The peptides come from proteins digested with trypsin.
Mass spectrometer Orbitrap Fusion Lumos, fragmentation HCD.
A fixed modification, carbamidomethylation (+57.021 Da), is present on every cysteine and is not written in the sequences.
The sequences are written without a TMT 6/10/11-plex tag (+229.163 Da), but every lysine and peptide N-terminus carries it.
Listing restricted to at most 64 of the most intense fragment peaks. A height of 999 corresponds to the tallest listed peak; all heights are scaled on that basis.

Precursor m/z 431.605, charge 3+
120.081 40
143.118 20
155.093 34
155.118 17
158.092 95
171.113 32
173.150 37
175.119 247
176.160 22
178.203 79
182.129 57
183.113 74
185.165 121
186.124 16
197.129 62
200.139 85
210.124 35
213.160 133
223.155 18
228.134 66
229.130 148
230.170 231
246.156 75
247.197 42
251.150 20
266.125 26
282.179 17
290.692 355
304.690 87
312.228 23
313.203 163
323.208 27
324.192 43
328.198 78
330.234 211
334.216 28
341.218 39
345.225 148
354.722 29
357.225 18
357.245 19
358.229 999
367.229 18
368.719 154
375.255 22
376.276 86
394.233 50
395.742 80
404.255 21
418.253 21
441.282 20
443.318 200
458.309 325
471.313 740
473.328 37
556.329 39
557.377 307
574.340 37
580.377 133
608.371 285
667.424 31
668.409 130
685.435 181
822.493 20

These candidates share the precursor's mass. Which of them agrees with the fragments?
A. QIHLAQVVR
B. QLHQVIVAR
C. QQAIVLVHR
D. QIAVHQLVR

Option: B; peptide: QLHQVIVAR. The matched b and y ions number 7 for A, 13 for B, 2 for C and 4 for D.

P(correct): 0.99
Marked peaks:
m/z 143.118: internal-VA-CO
m/z 158.092: y1-NH3
m/z 171.113: internal-VA
m/z 175.119: y1
m/z 185.165: internal-VI-CO
m/z 200.139: internal-QV-CO
m/z 213.160: internal-VI
m/z 223.155: internal-LH-CO
m/z 228.134: internal-QV
m/z 229.130: y2-NH3
m/z 230.170: cleaved tag
m/z 246.156: y2
m/z 251.150: internal-LH
m/z 266.125: internal-HQ
m/z 304.690: b3²⁺
m/z 312.228: internal-VIV
m/z 328.198: y3-NH3
m/z 330.234: a1
m/z 341.218: internal-QVI
m/z 345.225: y3
m/z 358.229: b1
m/z 368.719: b4²⁺
m/z 418.253: b5²⁺
m/z 441.282: y4-NH3
m/z 443.318: a2
m/z 458.309: y4
m/z 471.313: b2
m/z 557.377: y5
m/z 580.377: a3
m/z 608.371: b3
m/z 668.409: y6-NH3
m/z 685.435: y6
m/z 822.493: y7